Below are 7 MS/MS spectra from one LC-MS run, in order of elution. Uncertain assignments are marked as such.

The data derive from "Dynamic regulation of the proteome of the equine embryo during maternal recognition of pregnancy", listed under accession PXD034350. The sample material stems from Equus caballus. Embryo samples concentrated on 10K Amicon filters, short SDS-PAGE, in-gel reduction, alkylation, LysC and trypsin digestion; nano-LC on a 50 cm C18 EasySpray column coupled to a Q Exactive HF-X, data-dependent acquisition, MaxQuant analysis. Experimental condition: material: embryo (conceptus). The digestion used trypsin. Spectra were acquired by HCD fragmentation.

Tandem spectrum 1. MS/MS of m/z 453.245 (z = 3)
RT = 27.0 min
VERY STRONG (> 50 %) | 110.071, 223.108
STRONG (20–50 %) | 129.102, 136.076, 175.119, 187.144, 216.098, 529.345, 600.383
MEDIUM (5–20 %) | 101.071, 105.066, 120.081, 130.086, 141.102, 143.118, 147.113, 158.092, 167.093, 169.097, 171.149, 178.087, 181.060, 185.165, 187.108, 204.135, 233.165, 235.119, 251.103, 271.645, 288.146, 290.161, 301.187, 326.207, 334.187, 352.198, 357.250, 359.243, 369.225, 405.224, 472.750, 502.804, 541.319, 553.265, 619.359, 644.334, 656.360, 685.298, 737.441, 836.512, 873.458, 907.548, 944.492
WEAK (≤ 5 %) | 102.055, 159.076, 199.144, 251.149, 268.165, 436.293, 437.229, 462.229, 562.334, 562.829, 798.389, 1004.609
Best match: SQVVAGTNH[Carbamidomethyl]FIK, 0.35
Observed mass: 1356.713 Da
Annotation: Q immonium (101.071) | H immonium (110.071) | F immonium (120.081) | y1-H2O (129.102) | y1-NH3 (130.086) | y1 (147.113) | y3++ (204.135) | b2 (216.098) | y7++ (437.229) | y8++ (472.750) | y7 (873.458) | y8 (944.492)

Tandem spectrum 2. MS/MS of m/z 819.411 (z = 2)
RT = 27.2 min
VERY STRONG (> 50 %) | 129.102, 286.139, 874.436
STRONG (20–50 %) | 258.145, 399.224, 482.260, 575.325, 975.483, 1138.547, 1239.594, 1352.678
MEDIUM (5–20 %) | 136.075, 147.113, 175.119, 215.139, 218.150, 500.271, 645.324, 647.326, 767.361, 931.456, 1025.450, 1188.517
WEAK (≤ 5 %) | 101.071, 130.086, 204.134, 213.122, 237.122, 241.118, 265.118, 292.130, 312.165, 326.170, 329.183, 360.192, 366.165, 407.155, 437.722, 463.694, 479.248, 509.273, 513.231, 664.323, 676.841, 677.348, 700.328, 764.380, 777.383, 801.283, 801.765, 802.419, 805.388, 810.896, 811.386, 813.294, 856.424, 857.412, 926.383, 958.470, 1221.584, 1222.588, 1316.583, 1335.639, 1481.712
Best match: [Carbamidomethyl]-VEITYTPSDGSQKR, 0.85
Bond coverage: 9 of 13
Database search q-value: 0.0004
Observed mass: 1636.807 Da
Annotation: Q immonium (101.071) | a1 (129.102) | Y immonium (136.075) | y1 (175.119) | int(IT) (215.139) | int(TY-CO) (237.122) | a2 (258.145) | int(TY) (265.118) | b2 (286.139) | int(TYT) (366.165) | b3 (399.224) | y8++ (437.722) | int(ITYT) (479.248) | b4-H2O (482.260) | b4 (500.271) | y5 (575.325) | b5-H2O (645.324) | y12++ (676.841) | y12++ 13C (677.348) | b6 (764.380) | y7 (777.383) | p-NH3++ (810.896) | y8-H2O (856.424) | y8-NH3 (857.412) | y8 (874.436) | y9 (975.483) | y10 (1138.547) | y11-H2O (1221.584) | y11-H2O 13C (1222.588) | y11 (1239.594) | y12 (1352.678) | y13 (1481.712)

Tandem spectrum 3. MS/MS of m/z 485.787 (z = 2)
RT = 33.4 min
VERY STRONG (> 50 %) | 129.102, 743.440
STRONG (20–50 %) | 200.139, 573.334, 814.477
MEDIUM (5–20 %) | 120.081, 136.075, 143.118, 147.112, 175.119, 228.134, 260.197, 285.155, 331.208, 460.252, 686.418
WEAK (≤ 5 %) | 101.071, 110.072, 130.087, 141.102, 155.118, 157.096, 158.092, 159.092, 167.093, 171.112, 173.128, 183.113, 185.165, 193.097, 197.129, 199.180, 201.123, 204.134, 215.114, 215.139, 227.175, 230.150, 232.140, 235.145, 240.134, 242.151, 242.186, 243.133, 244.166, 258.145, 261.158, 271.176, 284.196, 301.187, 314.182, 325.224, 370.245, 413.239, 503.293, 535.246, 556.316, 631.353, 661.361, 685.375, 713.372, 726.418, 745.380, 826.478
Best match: [Carbamidomethyl]-VAGILEVGR, 0.85
Bond coverage: 8 of 8
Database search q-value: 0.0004
Observed mass: 969.559 Da
Annotation: a1 (129.102) | int(GI-CO) (143.118) | b1 (157.096) | y1-NH3 (158.092) | int(GI) (171.112) | y1 (175.119) | int(IL-CO) (199.180) | a2 (200.139) | y2-NH3 (215.114) | int(LE-CO) (215.139) | int(IL) (227.175) | b2 (228.134) | y2 (232.140) | int(AGI) (242.151) | int(LE) (243.133) | int(GIL) (284.196) | b3 (285.155) | y3-NH3 (314.182) | y3 (331.208) | int(GILE) (413.239) | y4 (460.252) | y5 (573.334) | y6 (686.418) | y7-NH3 (726.418) | y7 (743.440) | y8 (814.477)

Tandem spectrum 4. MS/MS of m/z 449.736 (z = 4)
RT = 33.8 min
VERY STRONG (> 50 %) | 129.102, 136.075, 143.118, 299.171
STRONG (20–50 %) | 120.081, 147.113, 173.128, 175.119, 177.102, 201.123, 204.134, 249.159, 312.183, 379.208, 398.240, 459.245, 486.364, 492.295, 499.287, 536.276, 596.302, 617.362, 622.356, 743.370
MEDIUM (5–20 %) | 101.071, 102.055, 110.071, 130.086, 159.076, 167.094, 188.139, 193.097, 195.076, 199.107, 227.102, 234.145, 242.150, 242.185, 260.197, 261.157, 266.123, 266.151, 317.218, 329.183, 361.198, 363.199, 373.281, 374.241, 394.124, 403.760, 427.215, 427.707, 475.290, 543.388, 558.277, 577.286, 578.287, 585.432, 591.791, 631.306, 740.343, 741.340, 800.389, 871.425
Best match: [Carbamidomethyl]-IQVTPESLQFHFHR, 0.75
Observed mass: 1794.915 Da
Annotation: Q immonium (101.071) | E immonium (102.055) | H immonium (110.071) | F immonium (120.081) | a1 (143.118) | y1 (175.119) | b2 (299.171) | y2 (312.183) | int(QVT) (329.183) | b3 (398.240) | int(VTPE) (427.215) | y6-NH3++ (427.707) | y3 (459.245) | b4 (499.287) | y8++ (536.276) | y9-H2O++ (591.791) | y4 (596.302) | y5 (743.370) | y6 (871.425)

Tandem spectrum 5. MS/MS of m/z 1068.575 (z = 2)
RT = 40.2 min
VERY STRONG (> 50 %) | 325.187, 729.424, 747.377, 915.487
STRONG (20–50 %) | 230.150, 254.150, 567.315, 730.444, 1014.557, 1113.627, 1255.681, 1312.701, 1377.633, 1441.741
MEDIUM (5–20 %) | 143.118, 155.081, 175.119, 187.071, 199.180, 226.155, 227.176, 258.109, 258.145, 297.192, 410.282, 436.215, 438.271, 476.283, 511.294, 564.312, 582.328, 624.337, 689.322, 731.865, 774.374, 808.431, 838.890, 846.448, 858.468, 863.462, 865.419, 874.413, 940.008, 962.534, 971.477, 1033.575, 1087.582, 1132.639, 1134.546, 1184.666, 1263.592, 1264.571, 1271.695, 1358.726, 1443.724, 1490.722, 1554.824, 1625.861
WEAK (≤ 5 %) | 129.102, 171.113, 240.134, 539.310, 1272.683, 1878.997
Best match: [Carbamidomethyl]-SLPGVAIEGPAAVAVPGPAYSR, 0.25
Observed mass: 2135.135 Da
Annotation: y1 (175.119) | a2 (230.150) | b2-H2O (240.134) | int(PGV) (254.150) | b2 (258.145) | int(PGVA) (325.187) | int(PGVAI) (438.271) | b5 (511.294) | b6-H2O (564.312) | int(PGVAIE) (567.315) | b6 (582.328) | y7 (747.377) | y8 (846.448) | b9-H2O (863.462) | y20++ (940.008) | y11 (1087.582) | y13 (1255.681) | b14-H2O (1272.683) | y14 (1312.701) | y15 (1441.741) | y16 (1554.824) | y17 (1625.861) | y20 (1878.997)

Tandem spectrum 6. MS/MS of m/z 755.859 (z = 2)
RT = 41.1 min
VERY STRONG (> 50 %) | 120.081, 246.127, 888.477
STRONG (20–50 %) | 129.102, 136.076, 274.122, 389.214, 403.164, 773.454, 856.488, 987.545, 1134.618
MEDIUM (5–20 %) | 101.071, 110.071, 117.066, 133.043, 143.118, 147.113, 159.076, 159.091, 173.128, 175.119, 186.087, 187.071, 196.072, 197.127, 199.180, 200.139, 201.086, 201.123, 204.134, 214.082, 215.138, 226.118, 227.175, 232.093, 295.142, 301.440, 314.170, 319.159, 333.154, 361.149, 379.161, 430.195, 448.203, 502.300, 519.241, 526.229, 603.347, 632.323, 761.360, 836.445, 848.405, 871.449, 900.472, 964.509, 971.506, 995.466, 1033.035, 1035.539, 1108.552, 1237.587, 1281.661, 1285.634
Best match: C[Carbamidomethyl]LELFSELAED[Carbamidomethyl]K, 0.70
Observed mass: 1509.703 Da
Annotation: F immonium (120.081) | y1-H2O (129.102) | a1 (133.043) | y1 (147.113) | a2 (246.127) | b2 (274.122) | int(ELA) (314.170) | y2 (319.159) | b3 (403.164) | y3-H2O (430.195) | y3 (448.203) | y4 (519.241) | y5 (632.323) | y6 (761.360) | y7 (848.405) | y8 (995.466) | y9 (1108.552) | y10 (1237.587)

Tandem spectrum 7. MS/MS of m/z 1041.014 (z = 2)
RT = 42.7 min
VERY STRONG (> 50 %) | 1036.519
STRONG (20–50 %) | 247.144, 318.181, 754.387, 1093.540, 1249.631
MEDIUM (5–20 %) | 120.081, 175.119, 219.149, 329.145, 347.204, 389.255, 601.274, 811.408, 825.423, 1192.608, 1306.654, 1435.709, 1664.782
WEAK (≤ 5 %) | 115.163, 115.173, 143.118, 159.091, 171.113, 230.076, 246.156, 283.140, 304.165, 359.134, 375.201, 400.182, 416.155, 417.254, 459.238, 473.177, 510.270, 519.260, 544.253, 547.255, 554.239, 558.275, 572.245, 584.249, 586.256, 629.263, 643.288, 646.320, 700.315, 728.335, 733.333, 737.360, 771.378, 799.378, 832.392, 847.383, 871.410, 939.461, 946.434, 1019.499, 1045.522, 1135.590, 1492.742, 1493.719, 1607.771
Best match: FVAVGD[Carbamidomethyl]WGGVPNAPFYTAR, 0.90
Bond coverage: 16 of 18
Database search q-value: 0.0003
Observed mass: 2080.013 Da
Annotation: F immonium (120.081) | int(VA-CO) (143.118) | W immonium (159.091) | int(VA) (171.113) | y1 (175.119) | a2 (219.149) | int(GD[Carbamidomethyl]) (230.076) | y2 (246.156) | b2 (247.144) | int(PNA) (283.140) | b3 (318.181) | int(VGD[Carbamidomethyl]) (329.145) | y3 (347.204) | int(D[Carbamidomethyl]W) (359.134) | a4 (389.255) | int(AVGD[Carbamidomethyl]) (400.182) | int(GD[Carbamidomethyl]W) (416.155) | b4 (417.254) | int(GD[Carbamidomethyl]WG) (473.177) | y4 (510.270) | b6 (646.320) | y6-NH3 (737.360) | y6 (754.387) | y7 (825.423) | b7 (832.392) | b8-H2O (871.410) | y8 (939.461) | b9 (946.434) | y9-NH3 (1019.499) | y9 (1036.519) | y10 (1135.590) | y11 (1192.608) | y12 (1249.631) | y13 (1435.709) | y14 (1607.771) | y15 (1664.782)